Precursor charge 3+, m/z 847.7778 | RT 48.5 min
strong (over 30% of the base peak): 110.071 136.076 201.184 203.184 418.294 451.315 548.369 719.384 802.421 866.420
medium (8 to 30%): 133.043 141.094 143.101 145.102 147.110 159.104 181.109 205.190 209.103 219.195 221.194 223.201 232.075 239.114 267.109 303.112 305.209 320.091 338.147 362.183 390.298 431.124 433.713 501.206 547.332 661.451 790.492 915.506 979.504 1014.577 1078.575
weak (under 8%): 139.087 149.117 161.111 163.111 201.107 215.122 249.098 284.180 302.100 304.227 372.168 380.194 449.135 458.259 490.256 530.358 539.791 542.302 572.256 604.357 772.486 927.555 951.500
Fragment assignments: 451.315 (y1) | 548.369 (y2) | 661.451 (y3) | 790.492 (y4) | 927.555 (y5) | 418.294 (b1) | 547.332 (b2) | 604.357 (b3) | 719.384 (b4) | 866.420 (b5) | 979.504 (b6) | 1078.575 (b7) | 530.358 (y2-H2O) | 772.486 (y4-H2O) | 802.421 (b5-CH4SO) | 915.506 (b6-CH4SO) | 1014.577 (b7-CH4SO) | 390.298 (a1) | 951.500 (a6) | 181.109 (internal-AH-CO) | 209.103 (internal-AH) | 232.075 (internal-C[Carbamidomethyl]A) | 239.114 (internal-HE-CO) | 249.098 (internal-HE-H2O) | 267.109 (internal-HE) | 302.100 (internal-EGD) | 303.112 (internal-C[Carbamidomethyl]AA) | 320.091 (internal-GDM[Oxidation]) | 338.147 (internal-AHE) | 362.183 (internal-HEL-H2O) | 372.168 (internal-YAH) | 380.194 (internal-HEL) | 449.135 (internal-EGDM[Oxidation]) | 501.206 (internal-YAHE) | 110.071 (Imm-H) | 133.043 (Imm-C(cam)) | 136.076 (Imm-Y) | 305.209 (intact tag)
Possible peptides: {"[iTRAQ8plex]-IEGDM[Oxidation]IVC[Carbamidomethyl]AAYAHELPK[iTRAQ8plex]": "almost certain, 99%"}
Formula: C98[13C]14H181N27[15N]2O33S2
Calculated mass: 2540.3228 Da
Precursor mass error: -4.4 ppm
Bond coverage: 12 of 16
From protein: Large ribosomal subunit protein uL18 (Rpl5, P09895)
Position in protein: 69-85
Residues whose order the peaks leave open: C8-A12

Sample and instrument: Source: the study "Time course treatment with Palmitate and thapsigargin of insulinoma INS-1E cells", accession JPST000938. Biological source: Rattus rattus. Sample conditions: material: INS-1E insulinoma cells; strain: INS-1E. Proteolysis was carried out with trypsin. These are HCD spectra acquired on LTQ Orbitrap Velos.